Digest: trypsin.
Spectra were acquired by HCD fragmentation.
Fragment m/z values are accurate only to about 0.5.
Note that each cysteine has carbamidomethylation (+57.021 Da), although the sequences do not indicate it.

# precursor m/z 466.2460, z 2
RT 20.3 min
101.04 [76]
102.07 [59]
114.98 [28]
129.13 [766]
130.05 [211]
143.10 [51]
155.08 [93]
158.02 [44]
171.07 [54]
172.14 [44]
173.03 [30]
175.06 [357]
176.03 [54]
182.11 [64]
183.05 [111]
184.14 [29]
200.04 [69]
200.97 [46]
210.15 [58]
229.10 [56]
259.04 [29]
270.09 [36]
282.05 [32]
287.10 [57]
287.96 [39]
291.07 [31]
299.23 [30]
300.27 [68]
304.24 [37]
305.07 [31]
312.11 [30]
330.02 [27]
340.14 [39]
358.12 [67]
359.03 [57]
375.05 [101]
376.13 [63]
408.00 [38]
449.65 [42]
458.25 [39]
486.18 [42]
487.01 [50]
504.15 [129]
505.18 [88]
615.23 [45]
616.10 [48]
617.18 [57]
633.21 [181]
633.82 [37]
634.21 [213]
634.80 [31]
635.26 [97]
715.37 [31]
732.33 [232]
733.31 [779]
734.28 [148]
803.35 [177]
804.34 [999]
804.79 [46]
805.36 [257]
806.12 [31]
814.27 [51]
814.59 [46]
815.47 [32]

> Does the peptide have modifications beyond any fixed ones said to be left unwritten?
No modifications to list.

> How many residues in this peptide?
8 residues in total.

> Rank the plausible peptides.
KAVEEAER - 99%

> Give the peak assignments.
m/z 101.04: a1
m/z 158.02: y1-17
m/z 175.06: y1
m/z 182.11: b2-18
m/z 183.05: b2-17
m/z 200.04: b2
m/z 282.05: b3-17
m/z 287.10: y2-17
m/z 299.23: b3
m/z 304.24: y2
m/z 375.05: y3
m/z 486.18: y4-18
m/z 504.15: y4
m/z 615.23: y5-18
m/z 633.21: y5
m/z 732.33: y6
m/z 803.35: y7

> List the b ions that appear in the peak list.
b2 and b3.

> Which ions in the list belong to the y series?
y1, y2, y3, y4, y5, y6 and y7.

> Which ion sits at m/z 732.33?
At m/z 732.33: y6, corresponding to the last 6 residues (VEEAER), charge 1+.